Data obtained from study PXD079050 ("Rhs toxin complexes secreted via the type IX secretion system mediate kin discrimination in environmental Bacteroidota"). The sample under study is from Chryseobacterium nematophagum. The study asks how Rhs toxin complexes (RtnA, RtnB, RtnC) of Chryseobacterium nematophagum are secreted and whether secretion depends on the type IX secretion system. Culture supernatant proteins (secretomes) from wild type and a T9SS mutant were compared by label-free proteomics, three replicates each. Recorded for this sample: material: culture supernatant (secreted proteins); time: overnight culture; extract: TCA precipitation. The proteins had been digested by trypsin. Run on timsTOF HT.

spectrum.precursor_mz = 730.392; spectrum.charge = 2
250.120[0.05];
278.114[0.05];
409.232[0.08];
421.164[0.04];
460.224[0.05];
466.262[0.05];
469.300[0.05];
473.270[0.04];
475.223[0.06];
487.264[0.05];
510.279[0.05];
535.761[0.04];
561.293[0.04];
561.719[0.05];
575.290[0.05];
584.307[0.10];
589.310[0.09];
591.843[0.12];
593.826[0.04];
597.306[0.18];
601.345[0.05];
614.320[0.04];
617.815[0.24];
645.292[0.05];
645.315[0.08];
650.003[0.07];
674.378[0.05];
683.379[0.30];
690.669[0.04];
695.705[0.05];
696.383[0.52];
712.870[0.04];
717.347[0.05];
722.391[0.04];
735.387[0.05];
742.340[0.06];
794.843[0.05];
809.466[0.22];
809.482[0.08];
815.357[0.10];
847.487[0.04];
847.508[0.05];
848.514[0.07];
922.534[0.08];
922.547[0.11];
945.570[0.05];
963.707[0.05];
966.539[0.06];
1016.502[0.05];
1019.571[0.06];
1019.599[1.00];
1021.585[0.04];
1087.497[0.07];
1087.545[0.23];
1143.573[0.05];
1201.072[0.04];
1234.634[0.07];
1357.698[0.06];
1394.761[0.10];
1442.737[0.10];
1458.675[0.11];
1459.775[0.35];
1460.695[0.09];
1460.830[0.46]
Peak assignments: {"y3": 409.23, "y4": 510.28, "y5": 597.31, "y6": 696.38, "y7": 809.47, "y8": 922.55, "y9": 1019.60, "y10++": 591.84, "b2": 278.11, "a2": 250.12, "precursor": 1459.78}
Matches:
  YNYPIIVSTHPR (prob. 99%)
Monoisotopic mass: 1458.7619 Da
Intensity explained: 39%
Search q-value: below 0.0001
Order taken from the database: Y1-N2, H10-R12